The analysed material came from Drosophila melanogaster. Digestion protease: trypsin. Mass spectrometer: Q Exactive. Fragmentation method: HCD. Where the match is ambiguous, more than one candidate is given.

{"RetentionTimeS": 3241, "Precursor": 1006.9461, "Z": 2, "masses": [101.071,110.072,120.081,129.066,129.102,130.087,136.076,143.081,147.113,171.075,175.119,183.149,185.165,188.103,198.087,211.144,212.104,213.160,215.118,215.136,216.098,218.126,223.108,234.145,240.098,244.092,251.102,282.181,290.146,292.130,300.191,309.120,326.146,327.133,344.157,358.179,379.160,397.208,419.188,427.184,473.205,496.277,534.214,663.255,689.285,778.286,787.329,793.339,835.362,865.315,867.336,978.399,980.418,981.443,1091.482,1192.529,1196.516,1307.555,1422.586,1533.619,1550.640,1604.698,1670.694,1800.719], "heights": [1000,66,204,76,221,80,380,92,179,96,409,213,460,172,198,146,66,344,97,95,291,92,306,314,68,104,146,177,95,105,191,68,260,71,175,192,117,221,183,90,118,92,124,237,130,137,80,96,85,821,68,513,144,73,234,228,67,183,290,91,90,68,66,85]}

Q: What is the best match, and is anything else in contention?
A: LVSYQDDTLISDEDEDR (confident)

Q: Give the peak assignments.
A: [(101.071, "Imm-Q"), (865.315, "y7"), (978.399, "y8"), (185.165, "a2"), (175.119, "y1"), (136.076, "Imm-Y"), (213.160, "b2"), (223.108, "internal-SY-28"), (216.098, "internal-QD-28"), (1422.586, "y12"), (663.255, "y5"), (1091.482, "y9"), (1192.529, "y10"), (300.191, "b3"), (419.188, "y3"), (1307.555, "y11"), (282.181, "b3-18"), (251.102, "internal-SY"), (778.286, "y6"), (534.214, "y4"), (379.160, "internal-SYQ"), (292.130, "internal-YQ"), (244.092, "internal-QD"), (290.146, "y2"), (1533.619, "y13-17"), (1550.640, "y13"), (1800.719, "y15")]

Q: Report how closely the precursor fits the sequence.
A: By calculation the m/z is 1006.9502, which means an error of -4.1 ppm.